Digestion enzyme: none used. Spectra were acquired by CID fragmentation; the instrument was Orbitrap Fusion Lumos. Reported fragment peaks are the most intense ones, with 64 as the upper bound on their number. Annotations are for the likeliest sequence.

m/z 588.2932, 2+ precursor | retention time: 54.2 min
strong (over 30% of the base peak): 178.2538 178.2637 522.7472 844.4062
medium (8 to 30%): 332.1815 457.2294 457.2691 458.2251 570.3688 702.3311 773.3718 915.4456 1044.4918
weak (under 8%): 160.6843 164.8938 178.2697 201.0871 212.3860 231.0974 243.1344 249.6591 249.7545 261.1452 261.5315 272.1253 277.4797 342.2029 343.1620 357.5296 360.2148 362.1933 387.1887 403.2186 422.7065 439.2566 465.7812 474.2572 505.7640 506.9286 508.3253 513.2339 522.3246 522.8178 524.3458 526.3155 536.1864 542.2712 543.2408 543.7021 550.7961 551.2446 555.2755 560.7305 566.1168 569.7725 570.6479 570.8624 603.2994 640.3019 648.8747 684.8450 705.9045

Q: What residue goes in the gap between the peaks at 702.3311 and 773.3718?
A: gap=71.0407; residue=alanine (A); residue mass=71.0371

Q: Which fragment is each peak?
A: y(2) +EL = 261.1452 | y(3) +A = 332.1815 | y(4) +A = 403.2186 | y(5) +A = 474.2572 | y(6) +E = 603.2994 | b(3) +(ac)-SEK = 387.1887 | b(6) +SVE = 702.3311 | b(7) +A = 773.3718 | b(8) +A = 844.4062 | b(8)^2 = 422.7065 | b(9) +A = 915.4456 | b(9)^2 = 458.2251 | b(10) +E = 1044.4918 | b(10)^2 = 522.7472 | y(2)-H2O = 243.1344 | b(5)-H2O = 555.2755 | a(2) = 231.0974 | int. EA = 201.0871 | int. EAA = 272.1253 | int. EAAA = 343.1620

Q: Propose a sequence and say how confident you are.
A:
* (ac)-SEKSVEAAAEL: 98%

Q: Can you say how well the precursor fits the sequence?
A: Theory gives m/z 588.2932; the error is then +0.1 ppm.

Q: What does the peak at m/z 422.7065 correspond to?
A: m/z 422.7065, ion b(8)^2, the first 8 residues (SEKSVEAA), charge 2+.

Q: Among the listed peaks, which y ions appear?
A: y2, y3, y4, y5 and y6.

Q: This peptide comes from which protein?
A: Parathymosin (PTMS, P20962), residues 2 to 12.